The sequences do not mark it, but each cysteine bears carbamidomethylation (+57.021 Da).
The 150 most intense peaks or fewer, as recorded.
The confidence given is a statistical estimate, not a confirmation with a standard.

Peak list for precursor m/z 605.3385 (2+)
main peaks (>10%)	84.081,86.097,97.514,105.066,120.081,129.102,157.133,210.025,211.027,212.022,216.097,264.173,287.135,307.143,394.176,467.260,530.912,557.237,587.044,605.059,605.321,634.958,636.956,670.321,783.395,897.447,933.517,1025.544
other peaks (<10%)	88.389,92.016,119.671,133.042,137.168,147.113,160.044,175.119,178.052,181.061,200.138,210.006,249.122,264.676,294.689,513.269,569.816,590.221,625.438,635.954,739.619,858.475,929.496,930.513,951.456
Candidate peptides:
* ALKNLLYSCK, secure, 99%
Mods: only the fixed ones; Formula: C54H92N14O15S; Theoretical neutral mass: 1208.6587 Da; Precursor mass error: +3.1 ppm; Intensity explained: 30%; Cleavages seen: 8 of 9; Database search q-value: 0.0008; Observed mass: 1208.662 Da; Residues the ladder does not order: N4-L5
Marked peaks:
129.10 → y1-H2O
897.45 → y7
84.08 → immonium K-NH3
307.14 → y2
670.32 → y5
157.13 → a2
394.18 → y3
86.10 → immonium L/I
1025.54 → y8
557.24 → y4
569.82 → y9^2+
513.27 → y8^2+
147.11 → y1
133.04 → immonium C(cam)

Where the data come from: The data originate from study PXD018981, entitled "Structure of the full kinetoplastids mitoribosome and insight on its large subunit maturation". Species in the dataset: Leishmania tarentolae and Trypanosoma cruzi cruzi. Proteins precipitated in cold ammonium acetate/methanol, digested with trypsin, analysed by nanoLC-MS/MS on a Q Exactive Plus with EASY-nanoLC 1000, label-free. The enzyme used for digestion was trypsin.